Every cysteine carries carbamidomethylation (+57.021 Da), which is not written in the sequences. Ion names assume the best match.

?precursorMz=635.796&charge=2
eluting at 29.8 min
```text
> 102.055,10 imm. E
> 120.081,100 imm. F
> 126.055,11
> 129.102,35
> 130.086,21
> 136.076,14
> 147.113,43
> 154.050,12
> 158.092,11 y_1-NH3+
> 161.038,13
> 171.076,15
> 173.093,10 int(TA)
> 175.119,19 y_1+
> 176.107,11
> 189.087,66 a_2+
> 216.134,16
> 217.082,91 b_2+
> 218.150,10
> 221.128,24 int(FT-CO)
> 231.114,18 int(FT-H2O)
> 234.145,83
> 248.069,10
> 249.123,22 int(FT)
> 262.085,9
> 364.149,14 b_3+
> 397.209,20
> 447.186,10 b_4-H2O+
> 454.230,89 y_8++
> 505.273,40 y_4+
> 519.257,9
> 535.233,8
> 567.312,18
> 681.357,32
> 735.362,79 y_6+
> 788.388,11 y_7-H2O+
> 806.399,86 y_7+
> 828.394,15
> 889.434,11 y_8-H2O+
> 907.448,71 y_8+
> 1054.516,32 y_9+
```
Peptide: SEFTATETQTR
How sure: 99%
Modified residues: none
Elemental formula: C52H83N15O22
Explained intensity: 67%
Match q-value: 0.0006
From protein: BAP29/BAP31 transmembrane domain-containing protein (D9Q98_005992, A0A9D4Z0X8)
Protein positions: 140-150
Taxon: Chlorella vulgaris

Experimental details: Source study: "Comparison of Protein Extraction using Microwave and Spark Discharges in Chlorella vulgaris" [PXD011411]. Taxon: Chlorella vulgaris. Recorded for this sample: material: whole cells; treatment: spark discharge; extract: pellet; time: directly processed. Digestion was done with trypsin. How were the spectra acquired? On Q Exactive, using HCD.